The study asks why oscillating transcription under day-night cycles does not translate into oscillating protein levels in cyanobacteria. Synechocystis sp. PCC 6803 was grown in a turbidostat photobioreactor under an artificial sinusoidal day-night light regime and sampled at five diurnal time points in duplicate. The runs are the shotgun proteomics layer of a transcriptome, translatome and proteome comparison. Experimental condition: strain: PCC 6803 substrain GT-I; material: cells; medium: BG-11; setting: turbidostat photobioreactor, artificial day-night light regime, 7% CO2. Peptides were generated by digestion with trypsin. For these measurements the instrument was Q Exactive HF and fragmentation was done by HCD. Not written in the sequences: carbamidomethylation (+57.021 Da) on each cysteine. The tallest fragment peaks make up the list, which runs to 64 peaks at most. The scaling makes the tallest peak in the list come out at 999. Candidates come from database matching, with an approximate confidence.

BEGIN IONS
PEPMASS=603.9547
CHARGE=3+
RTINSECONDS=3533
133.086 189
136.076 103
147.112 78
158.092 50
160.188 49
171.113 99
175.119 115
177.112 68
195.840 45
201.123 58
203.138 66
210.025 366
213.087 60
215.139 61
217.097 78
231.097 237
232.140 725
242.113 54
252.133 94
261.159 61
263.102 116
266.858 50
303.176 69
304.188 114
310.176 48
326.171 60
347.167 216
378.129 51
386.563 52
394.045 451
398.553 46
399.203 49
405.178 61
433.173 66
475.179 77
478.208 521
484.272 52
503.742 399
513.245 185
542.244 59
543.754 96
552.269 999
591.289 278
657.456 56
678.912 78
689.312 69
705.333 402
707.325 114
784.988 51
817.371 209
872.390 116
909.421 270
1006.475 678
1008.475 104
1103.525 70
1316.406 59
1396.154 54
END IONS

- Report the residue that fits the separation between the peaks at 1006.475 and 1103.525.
  The spacing comes out at 97.050. That corresponds to proline (P), residue mass 97.053.

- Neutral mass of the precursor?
  1808.842 Da, from (m/z − 1.00728) × 3.

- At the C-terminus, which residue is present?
  R, that is, arginine.

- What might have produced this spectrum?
  #1 FDTELTPPGFNLMDGR | confident, 99%

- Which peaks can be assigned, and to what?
  y1-NH3 158.092 | y1 175.119 | internal LT 215.139 | y4-NH3²⁺ 231.097 | y2 232.140 | internal PPG 252.133 | b2 263.102 | y3 347.167 | internal PPGF 399.203 | b4-H2O 475.179 | y4 478.208 | y9²⁺ 503.742 | internal PPGFN 513.245 | y10-NH3²⁺ 543.754 | y10²⁺ 552.269 | y5 591.289 | b6-H2O 689.312 | y6 705.333 | b6 707.325 | y8 909.421 | y9 1006.475 | y10 1103.525

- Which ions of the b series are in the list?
  b2 and b6.

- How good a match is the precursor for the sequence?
  A theoretical m/z of 603.9541 puts the error at +1.1 ppm.

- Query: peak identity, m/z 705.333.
  m/z 705.333 is labelled y6, which refers to the last 6 residues (NLMDGR), charge 1+.

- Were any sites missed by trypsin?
  There are none.